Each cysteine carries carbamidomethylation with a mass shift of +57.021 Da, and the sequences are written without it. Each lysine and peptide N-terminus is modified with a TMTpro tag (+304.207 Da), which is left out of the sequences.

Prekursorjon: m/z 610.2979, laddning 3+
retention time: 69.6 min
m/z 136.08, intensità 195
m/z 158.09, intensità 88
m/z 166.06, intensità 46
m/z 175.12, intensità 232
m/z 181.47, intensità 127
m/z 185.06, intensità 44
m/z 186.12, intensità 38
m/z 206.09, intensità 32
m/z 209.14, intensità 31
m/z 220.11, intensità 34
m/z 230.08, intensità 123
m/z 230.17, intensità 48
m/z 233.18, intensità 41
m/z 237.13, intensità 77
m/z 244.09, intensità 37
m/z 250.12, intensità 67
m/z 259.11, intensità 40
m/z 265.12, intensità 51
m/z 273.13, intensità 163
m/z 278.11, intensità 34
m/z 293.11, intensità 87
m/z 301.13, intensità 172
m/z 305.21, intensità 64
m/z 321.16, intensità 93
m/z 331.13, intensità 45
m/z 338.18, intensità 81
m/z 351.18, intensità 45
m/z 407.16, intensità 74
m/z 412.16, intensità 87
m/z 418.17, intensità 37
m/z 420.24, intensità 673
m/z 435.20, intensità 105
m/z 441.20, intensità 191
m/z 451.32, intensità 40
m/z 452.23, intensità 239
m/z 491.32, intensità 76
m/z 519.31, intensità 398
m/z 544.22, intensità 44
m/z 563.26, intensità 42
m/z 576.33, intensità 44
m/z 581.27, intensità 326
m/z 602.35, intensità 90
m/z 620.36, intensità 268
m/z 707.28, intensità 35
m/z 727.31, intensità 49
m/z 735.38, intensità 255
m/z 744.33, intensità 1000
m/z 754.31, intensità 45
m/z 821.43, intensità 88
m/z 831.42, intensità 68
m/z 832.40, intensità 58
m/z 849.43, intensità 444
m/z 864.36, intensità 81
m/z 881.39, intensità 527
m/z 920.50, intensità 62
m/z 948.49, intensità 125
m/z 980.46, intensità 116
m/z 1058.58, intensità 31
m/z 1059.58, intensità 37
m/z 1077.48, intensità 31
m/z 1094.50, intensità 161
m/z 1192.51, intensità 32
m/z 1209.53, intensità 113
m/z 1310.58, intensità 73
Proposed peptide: DVTN[Deamidated]NVHYENYR
Conf.: secure, 99%
PTMs: deamidation on N4
Elemental formula: C73[13C]7H118N20[15N]2O27
Calculated mass: 1827.8712 Da
Intensity explained: 90%
Bond coverage: 11 of 11
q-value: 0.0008
Residues whose order the peaks leave open: none
Assignments: 175.12 -> y1+; 338.18 -> y2+; 452.23 -> y3+; 581.27 -> y4+; 744.33 -> y5+; 881.39 -> y6+; 441.20 -> y6++; 980.46 -> y7+; 1094.50 -> y8+; 1209.53 -> y9+; 1310.58 -> y10+; 420.24 -> b1+; 519.31 -> b2+; 620.36 -> b3+; 735.38 -> b4+; 849.43 -> b5+; 948.49 -> b6+; 158.09 -> y1-NH3+; 321.16 -> y2-NH3+; 435.20 -> y3-NH3+; 563.26 -> y4-H2O+; 727.31 -> y5-NH3+; 864.36 -> y6-NH3+; 1077.48 -> y8-NH3+; 1192.51 -> y9-NH3+; 602.35 -> b3-H2O+; 831.42 -> b5-H2O+; 832.40 -> b5-NH3+; 491.32 -> a2+; 821.43 -> a5+; 920.50 -> a6+; 209.14 -> internal-VH-CO; 230.08 -> internal-N[Deamidated]N; 237.13 -> internal-VH; 244.09 -> internal-EN; 250.12 -> internal-NY-CO; 265.12 -> internal-YE-CO; 273.13 -> internal-HY-CO; 278.11 -> internal-NY; 293.11 -> internal-YE; 301.13 -> internal-HY; 331.13 -> internal-TN[Deamidated]N; 351.18 -> internal-NVH; 407.16 -> internal-YEN; 544.22 -> internal-HYEN; 136.08 -> Y immonium; 305.21 -> whole tag

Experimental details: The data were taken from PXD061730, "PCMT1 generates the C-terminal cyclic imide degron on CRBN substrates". The study covers Homo sapiens and Mus musculus. The sample: run type: fraction series; material: hippocampus; tmt channels: wild type and Crbn knockout mice (4 each); fraction: 14. The proteins were cleaved with trypsin. For these measurements the instrument was Orbitrap Eclipse and fragmentation was done by HCD.